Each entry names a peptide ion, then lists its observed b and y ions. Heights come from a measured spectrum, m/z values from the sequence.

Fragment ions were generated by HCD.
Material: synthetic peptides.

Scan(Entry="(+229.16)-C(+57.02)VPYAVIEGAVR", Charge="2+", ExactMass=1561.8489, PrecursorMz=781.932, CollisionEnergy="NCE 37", mz=[175.119, 274.187, 390.201, 402.246, 489.269, 531.289, 644.373, 743.441, 749.385, 814.478, 820.422, 919.491, 977.541, 1032.575, 1074.594, 1161.618, 1173.663, 1218.639, 1289.676], intensity=[38.0, 2.0, 100.0, 35.0, 49.0, 4.0, 7.0, 8.0, 10.0, 8.0, 26.0, 27.0, 8.0, 8.0, 95.0, 6.0, 20.0, 3.0, 4.0], assignment=["y1", "y2", "b1", "y4", "b2", "y5", "y6", "y7", "b4", "y8", "b5", "b6", "y9", "b7", "y10", "b8", "y11", "b9", "b10"])

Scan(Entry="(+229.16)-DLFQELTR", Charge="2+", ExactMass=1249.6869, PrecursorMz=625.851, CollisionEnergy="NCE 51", mz=[175.119, 276.167, 345.197, 458.281, 605.350, 646.352, 733.408, 793.420, 862.451, 906.504], intensity=[56.0, 9.0, 100.0, 79.0, 47.0, 2.0, 20.0, 3.0, 5.0, 7.0], assignment=["y1", "y2", "b1", "b2", "b3", "y5", "b4", "y6", "b5", "y7"])

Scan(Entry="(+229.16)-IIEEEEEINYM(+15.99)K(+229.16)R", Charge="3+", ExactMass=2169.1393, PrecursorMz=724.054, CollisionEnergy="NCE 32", mz=[175.119, 266.692, 343.254, 421.741, 456.338, 535.305, 585.381, 599.826, 664.348, 714.424, 728.869, 793.390, 842.476, 843.466, 857.911, 914.453, 972.509, 998.521, 1101.551, 1214.635, 1328.678], intensity=[31.1, 11.1, 82.2, 6.7, 40.0, 46.7, 37.8, 31.1, 13.3, 53.3, 17.8, 20.0, 6.7, 62.2, 24.4, 60.0, 62.2, 26.7, 100.0, 26.7, 22.2], assignment=["y1", "y2++", "b1", "y4++", "b2", "y6++", "b3", "y7++", "y8++", "b4", "y9++", "y10++", "y4", "b5", "y11++", "y12++", "b6", "b12++", "b7", "b8", "b9"])

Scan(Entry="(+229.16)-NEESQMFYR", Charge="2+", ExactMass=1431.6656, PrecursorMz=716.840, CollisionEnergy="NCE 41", mz=[175.119, 338.182, 344.213, 473.256, 485.251, 602.298, 616.291, 689.330, 744.350, 817.389, 831.382, 948.429, 960.424, 1089.467, 1095.498], intensity=[84.0, 17.0, 28.0, 41.0, 11.0, 54.0, 13.0, 38.0, 6.0, 100.0, 31.0, 33.0, 18.0, 9.0, 7.0], assignment=["y1", "y2", "b1", "b2", "y3", "b3", "y4", "b4", "y5", "b5", "y6", "b6", "y7", "y8", "b7"])

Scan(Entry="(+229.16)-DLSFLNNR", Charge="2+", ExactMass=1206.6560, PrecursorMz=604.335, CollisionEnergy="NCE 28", mz=[175.119, 289.162, 345.197, 403.205, 458.281, 516.289, 545.313, 663.357, 692.382, 750.389, 805.466, 863.473, 919.509], intensity=[73.0, 13.0, 100.0, 6.0, 22.0, 7.0, 22.0, 5.0, 23.0, 11.0, 19.0, 22.0, 7.0], assignment=["y1", "y2", "b1", "y3", "b2", "y4", "b3", "y5", "b4", "y6", "b5", "y7", "b6"])

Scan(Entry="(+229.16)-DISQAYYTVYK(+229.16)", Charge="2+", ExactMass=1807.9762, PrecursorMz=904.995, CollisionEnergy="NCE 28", mz=[345.197, 376.276, 458.281, 539.339, 545.313, 638.407, 673.372, 739.455, 744.409, 902.518, 907.472, 1065.582, 1070.536, 1136.619, 1171.583, 1264.677, 1270.652, 1351.710, 1433.715, 1464.794], intensity=[79.0, 98.0, 63.0, 100.0, 26.0, 49.0, 52.0, 66.0, 85.0, 74.0, 76.0, 57.0, 50.0, 37.0, 31.0, 19.0, 46.0, 61.0, 33.0, 18.0], assignment=["b1", "y1", "b2", "y2", "b3", "y3", "b4", "y4", "b5", "y5", "b6", "y6", "b7", "y7", "b8", "y8", "b9", "y9", "b10", "y10"])